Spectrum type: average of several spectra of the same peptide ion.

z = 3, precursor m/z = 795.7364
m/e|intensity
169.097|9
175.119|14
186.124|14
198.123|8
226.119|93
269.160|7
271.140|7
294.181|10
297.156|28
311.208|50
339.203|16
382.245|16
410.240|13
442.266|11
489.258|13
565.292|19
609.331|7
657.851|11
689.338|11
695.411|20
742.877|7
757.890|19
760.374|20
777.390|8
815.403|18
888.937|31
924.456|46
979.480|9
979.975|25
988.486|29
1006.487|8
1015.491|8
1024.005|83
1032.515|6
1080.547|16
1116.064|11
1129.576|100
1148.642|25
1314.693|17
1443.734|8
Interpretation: GPAIAQAFDAEGKPSKAAEGWARG
Estimated confidence: 0.99
Formula: C105H161N31O33
Matched intensity: 81%
Protein: Glycine--tRNA ligase beta subunit (glyS, P00961)
Species: Escherichia coli
Order taken from the database: G1-P2, G12-K13, S15-G20, W21-G24
Explained peaks: 169.097 -> PA internal; 186.124 -> GK internal; 198.123 -> a3; 226.119 -> b3; 271.140 -> AQA internal; 311.208 -> a4; 339.203 -> b4; 382.245 -> a5; 410.240 -> b5; 489.258 -> y4; 565.292 -> y11^2; 609.331 -> b7; 657.851 -> y13^2; 757.890 -> y15^2; 815.403 -> y16^2; 888.937 -> y17^2; 924.456 -> y18^2; 979.480 -> y19-18^2; 979.975 -> y19-17^2; 988.486 -> y19^2; 1015.491 -> y10-17; 1024.005 -> y20^2; 1032.515 -> y10; 1080.547 -> y21^2; 1116.064 -> y22^2; 1129.576 -> y11; 1314.693 -> y13; 1443.734 -> y14

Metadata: Source organism: Escherichia coli. Fragmentation = HCD.